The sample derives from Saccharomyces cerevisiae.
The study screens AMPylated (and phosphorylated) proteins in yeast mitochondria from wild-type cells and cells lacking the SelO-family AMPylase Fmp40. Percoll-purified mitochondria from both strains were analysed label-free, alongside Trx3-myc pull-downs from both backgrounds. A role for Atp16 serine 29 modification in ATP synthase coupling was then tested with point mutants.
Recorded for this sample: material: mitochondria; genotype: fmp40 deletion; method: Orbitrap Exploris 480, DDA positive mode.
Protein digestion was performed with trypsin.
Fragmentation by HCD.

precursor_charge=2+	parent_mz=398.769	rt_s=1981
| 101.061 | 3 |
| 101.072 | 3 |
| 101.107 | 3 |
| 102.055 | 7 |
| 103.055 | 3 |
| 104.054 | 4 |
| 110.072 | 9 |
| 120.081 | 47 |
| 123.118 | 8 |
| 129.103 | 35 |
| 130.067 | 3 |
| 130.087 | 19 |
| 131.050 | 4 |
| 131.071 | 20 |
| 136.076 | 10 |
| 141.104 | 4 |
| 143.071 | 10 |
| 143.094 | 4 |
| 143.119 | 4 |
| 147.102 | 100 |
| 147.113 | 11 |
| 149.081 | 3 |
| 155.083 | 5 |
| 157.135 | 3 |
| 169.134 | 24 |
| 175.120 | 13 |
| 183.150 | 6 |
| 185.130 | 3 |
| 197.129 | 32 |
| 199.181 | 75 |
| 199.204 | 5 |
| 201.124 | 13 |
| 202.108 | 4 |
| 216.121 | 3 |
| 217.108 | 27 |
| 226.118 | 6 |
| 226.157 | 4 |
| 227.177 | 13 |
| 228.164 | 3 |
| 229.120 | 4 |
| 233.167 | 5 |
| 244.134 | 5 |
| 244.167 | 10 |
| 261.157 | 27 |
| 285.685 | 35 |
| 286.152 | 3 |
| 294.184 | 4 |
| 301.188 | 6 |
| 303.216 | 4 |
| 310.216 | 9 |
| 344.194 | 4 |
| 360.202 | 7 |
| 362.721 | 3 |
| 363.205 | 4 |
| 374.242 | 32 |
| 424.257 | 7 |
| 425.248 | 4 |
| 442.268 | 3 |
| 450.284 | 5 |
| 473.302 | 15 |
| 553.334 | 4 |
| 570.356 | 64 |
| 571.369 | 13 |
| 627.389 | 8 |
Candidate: LIPVINK (confidence 98%)
Elemental formula: C38H69N9O9
Intensity explained: 42%
Bonds covered: 5 of 6
Organism: Saccharomyces cerevisiae
Neutral mass: 795.523 Da
Matched peaks: imm. K = 101.11, y1-H2O+ = 129.10, y1-NH3+ = 130.09, y1+ = 147.11, a2+ = 199.18, b2+ = 227.18, y2-NH3+ = 244.13, y2+ = 261.16, y5++ = 285.69, int IPV = 310.22, y3+ = 374.24, int PVIN = 424.26, y4+ = 473.30, y5-NH3+ = 553.33, y5+ = 570.36